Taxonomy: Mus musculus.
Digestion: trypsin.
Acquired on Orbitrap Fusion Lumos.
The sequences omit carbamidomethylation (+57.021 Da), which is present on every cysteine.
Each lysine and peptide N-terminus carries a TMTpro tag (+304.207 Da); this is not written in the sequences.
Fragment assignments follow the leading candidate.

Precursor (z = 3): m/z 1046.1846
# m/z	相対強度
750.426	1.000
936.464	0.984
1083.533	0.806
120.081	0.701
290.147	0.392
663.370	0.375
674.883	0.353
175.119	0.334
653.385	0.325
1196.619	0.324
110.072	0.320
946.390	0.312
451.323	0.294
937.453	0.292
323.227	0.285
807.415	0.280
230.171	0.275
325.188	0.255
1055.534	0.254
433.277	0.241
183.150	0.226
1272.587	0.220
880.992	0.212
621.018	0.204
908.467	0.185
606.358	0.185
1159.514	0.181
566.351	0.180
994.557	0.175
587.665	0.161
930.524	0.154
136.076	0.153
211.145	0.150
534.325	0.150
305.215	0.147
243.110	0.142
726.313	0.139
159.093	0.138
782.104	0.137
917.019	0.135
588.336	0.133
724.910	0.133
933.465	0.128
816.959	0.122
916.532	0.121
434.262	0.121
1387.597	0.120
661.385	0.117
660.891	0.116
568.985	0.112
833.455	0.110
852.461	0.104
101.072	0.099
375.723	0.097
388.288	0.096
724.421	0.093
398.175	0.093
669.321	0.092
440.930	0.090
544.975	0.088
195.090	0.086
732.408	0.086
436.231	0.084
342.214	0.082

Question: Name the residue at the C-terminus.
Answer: Arginine (R)

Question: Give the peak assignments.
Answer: 175.119 is y1, 290.147 is y2, 726.313 is y6, 946.390 is y8, 1159.514 is y10, 1272.587 is y11, 1387.597 is y12, 433.277 is b1, 534.325 is b2, 807.415 is b5, 936.464 is b6, 1083.533 is b7, 1196.619 is b8, 908.467 is a6, 1055.534 is a7, 325.188 is PLN internal, 669.321 is PLNQTD internal, 101.072 is immonium Q, 120.081 is immonium F, 136.076 is immonium Y, 305.215 is cleaved tag

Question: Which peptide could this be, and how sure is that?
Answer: QTSEGEFIPLNQTDINVGYYTGDDR (90%)